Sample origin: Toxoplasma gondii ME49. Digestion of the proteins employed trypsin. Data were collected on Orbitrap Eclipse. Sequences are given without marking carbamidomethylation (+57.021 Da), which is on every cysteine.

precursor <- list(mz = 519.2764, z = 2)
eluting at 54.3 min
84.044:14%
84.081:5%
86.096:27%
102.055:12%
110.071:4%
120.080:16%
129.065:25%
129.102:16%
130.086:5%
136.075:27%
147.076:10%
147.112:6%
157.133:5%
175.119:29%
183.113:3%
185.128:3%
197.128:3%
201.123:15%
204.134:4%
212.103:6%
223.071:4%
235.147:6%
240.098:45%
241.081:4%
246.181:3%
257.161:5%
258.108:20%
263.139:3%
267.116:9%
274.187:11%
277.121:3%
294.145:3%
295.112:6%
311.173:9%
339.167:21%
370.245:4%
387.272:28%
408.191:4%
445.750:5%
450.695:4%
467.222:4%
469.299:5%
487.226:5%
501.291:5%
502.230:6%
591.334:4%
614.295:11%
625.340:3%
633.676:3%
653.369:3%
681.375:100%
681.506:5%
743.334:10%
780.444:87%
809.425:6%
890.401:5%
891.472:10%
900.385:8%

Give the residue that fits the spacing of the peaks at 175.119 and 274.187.
Taking the difference yields 99.068, in agreement with valine (V), residue mass 99.068.

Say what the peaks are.
84.044  immonium E-H2O
86.096  immonium L/I
102.055  a1+
136.075  immonium Y
175.119  y1+
240.098  b2-H2O+
241.081  b2-NH3+
257.161  y2-NH3+
258.108  b2+
263.139  VY internal
267.116  YM-CO internal
274.187  y2+
295.112  YM internal
339.167  b3-H2O+
370.245  y3-NH3+
387.272  y3+
502.230  b4-H2O+
681.375  y5+
780.444  y6+
891.472  y7-NH3+

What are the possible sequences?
{"EQVYMLVR": 0.99}

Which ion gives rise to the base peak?
The ion observed at m/z 681.375 is y5+. It represents the last 5 residues (YMLVR), charge 1+.